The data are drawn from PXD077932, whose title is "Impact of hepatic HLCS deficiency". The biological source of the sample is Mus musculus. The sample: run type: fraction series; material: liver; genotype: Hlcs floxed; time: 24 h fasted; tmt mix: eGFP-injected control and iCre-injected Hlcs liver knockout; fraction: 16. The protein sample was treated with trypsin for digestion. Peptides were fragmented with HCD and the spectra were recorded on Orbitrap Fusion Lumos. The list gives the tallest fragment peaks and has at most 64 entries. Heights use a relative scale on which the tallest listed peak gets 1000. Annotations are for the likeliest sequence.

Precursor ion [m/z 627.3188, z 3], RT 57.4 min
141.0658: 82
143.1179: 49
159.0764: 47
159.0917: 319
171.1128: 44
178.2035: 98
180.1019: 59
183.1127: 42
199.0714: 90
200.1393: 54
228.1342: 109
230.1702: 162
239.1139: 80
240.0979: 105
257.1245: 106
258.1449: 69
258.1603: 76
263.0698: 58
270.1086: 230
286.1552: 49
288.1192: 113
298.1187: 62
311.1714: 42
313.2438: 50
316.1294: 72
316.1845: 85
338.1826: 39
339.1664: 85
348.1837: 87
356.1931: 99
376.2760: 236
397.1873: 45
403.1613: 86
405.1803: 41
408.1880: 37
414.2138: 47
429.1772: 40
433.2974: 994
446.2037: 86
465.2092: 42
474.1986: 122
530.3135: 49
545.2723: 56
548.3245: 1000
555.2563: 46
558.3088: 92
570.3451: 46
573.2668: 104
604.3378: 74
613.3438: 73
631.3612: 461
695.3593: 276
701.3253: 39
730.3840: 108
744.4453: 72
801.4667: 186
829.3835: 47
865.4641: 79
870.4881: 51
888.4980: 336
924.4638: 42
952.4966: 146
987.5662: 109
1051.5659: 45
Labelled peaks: 376.28 is y(1), 433.30 is y(2), 548.32 is y(3), 695.36 is y(4), 348.18 is y(4) 2+, 865.46 is y(6), 952.50 is y(7), 1051.57 is y(8), 159.08 is b(2), 288.12 is b(3), 474.20 is b(4), 573.27 is b(5), 701.33 is b(6), 829.38 is b(7), 530.31 is y(3)-H2O, 631.36 is y(4)-CH4SO, 316.18 is y(4)-CH4SO 2+, 744.45 is y(5)-CH4SO, 801.47 is y(6)-CH4SO, 888.50 is y(7)-CH4SO, 987.57 is y(8)-CH4SO, 141.07 is b(2)-H2O, 270.11 is b(3)-H2O, 555.26 is b(5)-H2O, 446.20 is a(4), 545.27 is a(5), 143.12 is int. GL-CO, 171.11 is int. GL, 200.14 is int. VQ-CO, 228.13 is int. VQ, 257.12 is int. QQ, 258.14 is int. SGL, 258.16 is int. WV-CO, 263.07 is int. M[Oxidation]D, 286.16 is int. WV, 298.12 is int. EW-H2O, 316.13 is int. EW, 356.19 is int. VQQ, 403.16 is int. SEW, 405.18 is int. SGLM[Oxidation], 414.21 is int. WVQ, 159.09 is immonium W, 230.17 is whole tag
Putative peptide: ASEWVQQVSGLM[Oxidation]DGK[TMT6plex] (99%)
Formula: C78[13C]4H131N20[15N]O27S | Share of listed intensity explained: 83% | Bond coverage: 12 of 14 | Protein: Alanine--tRNA ligase, cytoplasmic (Aars1, Q8BGQ7) | Residues: 916-930 | Residues the ladder does not order: A1-S2, G10-L11